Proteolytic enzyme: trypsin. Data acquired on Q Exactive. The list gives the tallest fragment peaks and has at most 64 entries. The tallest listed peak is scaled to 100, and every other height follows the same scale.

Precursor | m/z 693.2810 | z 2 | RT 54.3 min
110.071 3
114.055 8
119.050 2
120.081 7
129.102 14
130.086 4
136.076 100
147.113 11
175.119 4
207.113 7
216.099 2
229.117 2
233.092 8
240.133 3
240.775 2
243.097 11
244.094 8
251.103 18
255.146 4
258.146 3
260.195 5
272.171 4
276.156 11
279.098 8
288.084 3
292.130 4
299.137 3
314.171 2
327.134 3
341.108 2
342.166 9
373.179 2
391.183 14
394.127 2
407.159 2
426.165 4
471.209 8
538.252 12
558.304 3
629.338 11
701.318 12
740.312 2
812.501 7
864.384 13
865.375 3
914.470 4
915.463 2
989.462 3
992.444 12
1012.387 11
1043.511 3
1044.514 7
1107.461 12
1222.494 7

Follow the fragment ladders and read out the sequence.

Converting the precursor at m/z 693.2810 (2+) to neutral mass gives 1384.547 Da.

The y series goes from the C-terminus, and its starting value is water plus a proton (19.018):
y1 147.113: +128.095 = K
y2 276.156: +129.043 = E
y3 391.183: +115.027 = D
y4 538.252: +147.069 = F
y5 701.318: +163.066 = Y
y6 864.384: +163.066 = Y
y ion 992.444: +128.060 = maybe Q, or A + G; order not shown
y ion 1107.461: +115.017 = D
y ion 1222.494: +115.033 = D
Beyond the last y ion, up to the whole peptide (MH+): 163.06 = Y

b series (read from the N-terminus; start 1.007, a proton):
b2 279.098: +278.091 = maybe D + Y, or F + M, or M + M(+15.99); order not shown
b3 394.127: +115.029 = D

Result: YDD[gap 128.060]YYFDEK, incomplete where a mass is shown.

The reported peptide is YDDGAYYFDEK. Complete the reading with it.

- GA: calculated 128.059, observed 128.060
Calculated mass 1384.546 Da; observed 1384.547 Da.

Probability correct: 0.99
Fragment matches:
  136.076 imm Y
  251.103 a2
  391.183 y3
  129.102 y1-H2O
  864.384 y6
  1107.461 y9
  538.252 y4
  701.318 y5
  992.444 y8
  147.113 y1
  276.156 y2
  244.094 int. DGA
  279.098 b2
  1222.494 y10
  120.081 imm F
  130.086 y1-NH3
  292.130 int. GAY
  426.165 int. YFD
  258.146 y2-H2O
  327.134 int. YY
  299.137 int. YY-CO
  288.084 int. DDG
  394.127 b3
  407.159 int. DGAY
  373.179 y3-H2O